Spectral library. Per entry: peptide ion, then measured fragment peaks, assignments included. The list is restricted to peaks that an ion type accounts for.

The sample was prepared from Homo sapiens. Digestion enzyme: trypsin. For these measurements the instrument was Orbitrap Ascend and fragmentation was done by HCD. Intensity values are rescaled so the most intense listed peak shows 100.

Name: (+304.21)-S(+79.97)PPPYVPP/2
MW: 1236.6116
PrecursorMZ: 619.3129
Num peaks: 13
213.12 100 y2
312.19 1 y3
455.23 3 int. PPPY
457.24 2 y4-H2O
471.29 6 b2-H3PO4
472.21 2 b1
554.30 8 int. PPPYV
666.32 2 b3
828.46 16 b5-H3PO4
926.43 3 b5
927.52 28 b6-H3PO4
997.51 2 a6
1025.50 4 b6
Certainty: near certain, 99%